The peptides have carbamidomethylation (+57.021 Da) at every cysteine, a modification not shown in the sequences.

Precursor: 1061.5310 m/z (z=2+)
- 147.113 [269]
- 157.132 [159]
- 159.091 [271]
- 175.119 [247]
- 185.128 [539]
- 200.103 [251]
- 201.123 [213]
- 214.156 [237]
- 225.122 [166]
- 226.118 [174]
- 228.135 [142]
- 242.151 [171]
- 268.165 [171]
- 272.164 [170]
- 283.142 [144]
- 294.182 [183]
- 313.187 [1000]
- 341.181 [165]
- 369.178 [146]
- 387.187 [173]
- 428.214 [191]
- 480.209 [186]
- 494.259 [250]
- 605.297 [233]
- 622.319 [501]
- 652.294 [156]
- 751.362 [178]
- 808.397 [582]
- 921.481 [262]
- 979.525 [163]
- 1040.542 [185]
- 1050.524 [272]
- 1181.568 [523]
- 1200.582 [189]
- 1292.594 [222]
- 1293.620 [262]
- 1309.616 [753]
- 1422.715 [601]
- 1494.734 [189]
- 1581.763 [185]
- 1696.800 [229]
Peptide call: unidentified
Neutral mass: 2121.047 Da

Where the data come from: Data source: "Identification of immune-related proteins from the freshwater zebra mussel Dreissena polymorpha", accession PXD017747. organism=Dreissena polymorpha. Cleavage enzyme: trypsin. Measured on Q Exactive HF.